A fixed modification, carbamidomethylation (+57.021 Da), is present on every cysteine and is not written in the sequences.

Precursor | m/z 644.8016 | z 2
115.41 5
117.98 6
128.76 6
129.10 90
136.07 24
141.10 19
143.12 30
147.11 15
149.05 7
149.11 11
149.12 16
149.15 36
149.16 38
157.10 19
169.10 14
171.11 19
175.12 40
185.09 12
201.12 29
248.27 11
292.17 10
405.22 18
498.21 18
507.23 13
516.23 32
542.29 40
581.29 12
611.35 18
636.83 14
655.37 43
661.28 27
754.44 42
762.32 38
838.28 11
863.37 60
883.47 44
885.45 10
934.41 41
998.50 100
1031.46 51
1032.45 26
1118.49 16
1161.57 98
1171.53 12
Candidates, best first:
  GLSPATTYYCR, 0.99
Molecular formula: C56H85N15O18S
Precursor mass error: -2.4 ppm
Intensity explained: 33%
Bonds covered: 8 of 10
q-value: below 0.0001
Protein: Fibronectin type-III domain-containing protein 3A (FNDC3A, Q9Y2H6)
Observed mass: 1287.589 Da
Order not fixed by the main ion series: G1-L2, Y9-C10
Assigned peaks: 136.07: Imm-Y | 143.12: a2 | 171.11: b2 | 175.12: y1 | 498.21: y3 | 507.23: y8-H2O++ | 516.23: y8++ | 661.28: y4 | 762.32: y5 | 863.37: y6 | 934.41: y7 | 1031.46: y8 | 1118.49: y9
Probable co-eluting peptide: KYDEVLHMVR, charge 2, m/z 645.34; its peaks: 405.22: y3 | 542.29: y4 | 655.37: y5 | 754.44: y6 | 883.47: y7 | 998.50: y8 | 1161.57: y9

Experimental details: organism=Homo sapiens. The sample: material: retinal pigment epithelium, organelle-enriched fraction; clinical group: no AMD (Minnesota Grading System stage 1). The proteins had been digested by trypsin. Spectrometer: Orbitrap Fusion Lumos.